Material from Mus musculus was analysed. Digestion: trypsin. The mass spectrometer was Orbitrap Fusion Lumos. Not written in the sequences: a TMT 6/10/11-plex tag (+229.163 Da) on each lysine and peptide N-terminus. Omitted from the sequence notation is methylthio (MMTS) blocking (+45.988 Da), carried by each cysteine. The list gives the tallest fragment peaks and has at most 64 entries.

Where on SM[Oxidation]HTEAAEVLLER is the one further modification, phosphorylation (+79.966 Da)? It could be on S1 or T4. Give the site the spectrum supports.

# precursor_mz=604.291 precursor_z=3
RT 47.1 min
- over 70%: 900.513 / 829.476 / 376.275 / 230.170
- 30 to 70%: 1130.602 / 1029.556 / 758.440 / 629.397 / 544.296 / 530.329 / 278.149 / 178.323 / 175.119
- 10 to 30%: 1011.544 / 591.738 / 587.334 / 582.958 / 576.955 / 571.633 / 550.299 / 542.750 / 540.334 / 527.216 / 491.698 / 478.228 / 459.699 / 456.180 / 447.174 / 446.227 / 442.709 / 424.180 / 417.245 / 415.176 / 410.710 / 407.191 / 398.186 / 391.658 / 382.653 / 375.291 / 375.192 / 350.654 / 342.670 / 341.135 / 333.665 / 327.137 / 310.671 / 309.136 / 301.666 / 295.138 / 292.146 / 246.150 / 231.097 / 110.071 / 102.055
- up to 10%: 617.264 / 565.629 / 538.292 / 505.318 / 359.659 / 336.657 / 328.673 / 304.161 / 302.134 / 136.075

The peptide is S[Phospho]M[Oxidation]HTEAAEVLLER, with the modification on S1. Ion evidence (b3++ at 341.135 and y10 at 1130.602) fits S1, not T4.

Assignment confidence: 99%
Fragment matches: y1 175.119; y2 304.161; y3 417.245; y4 530.329; y5 629.397; y6 758.440; y7 829.476; y8 900.513; y9 1029.556; y10 1130.602; b3++ 341.135; b4++ 391.658; b5++ 456.180; b6++ 491.698; b7++ 527.216; b8++ 591.738; y9-H2O 1011.544; b2-H3PO4 446.227; b3-CH4SO 617.264; b3-H3PO4++ 292.146; b4-H3PO4++ 342.670; b4-H2O++ 382.653; b5-H3PO4++ 407.191; b5-H2O++ 447.174; b6-H3PO4++ 442.709; b7-H3PO4++ 478.228; b8-H3PO4++ 542.750; precursor-H3PO4+++ 571.633; precursor-CH4SO+++ 582.958; TE internal 231.097; TEA internal 302.134; E immonium 102.055; H immonium 110.071; whole tag 230.170